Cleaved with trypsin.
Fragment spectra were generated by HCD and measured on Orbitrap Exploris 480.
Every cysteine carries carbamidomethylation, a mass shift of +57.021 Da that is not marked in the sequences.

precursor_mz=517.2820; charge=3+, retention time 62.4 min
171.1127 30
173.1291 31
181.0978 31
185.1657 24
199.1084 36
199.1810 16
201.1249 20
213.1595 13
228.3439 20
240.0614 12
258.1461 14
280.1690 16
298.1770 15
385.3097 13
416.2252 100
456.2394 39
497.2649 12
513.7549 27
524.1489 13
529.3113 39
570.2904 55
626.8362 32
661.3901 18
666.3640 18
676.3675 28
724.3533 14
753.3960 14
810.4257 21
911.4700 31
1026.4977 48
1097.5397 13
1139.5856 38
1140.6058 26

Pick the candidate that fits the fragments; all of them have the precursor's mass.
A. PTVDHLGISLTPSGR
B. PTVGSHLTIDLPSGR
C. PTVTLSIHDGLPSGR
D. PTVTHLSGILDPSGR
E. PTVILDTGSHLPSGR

Option E. Count of matched b and y ions: 5 for A, 6 for B, 6 for C, 5 for D and 15 for E.

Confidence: confident, 99%
Fragment ions: 171.1127 is a2, 173.1291 is int TV-CO, 181.0978 is b2-H2O, 185.1657 is int VI-CO, 199.1084 is b2, 201.1249 is int TV, 213.1595 is int VI, 280.1690 is b3-H2O, 298.1770 is b3, 416.2252 is y4, 456.2394 is y9^2, 513.7549 is y10^2, 529.3113 is y5, 570.2904 is y11^2, 626.8362 is y12^2, 666.3640 is y6, 676.3675 is y13^2, 753.3960 is y7, 810.4257 is y8, 911.4700 is y9, 1026.4977 is y10, 1139.5856 is y11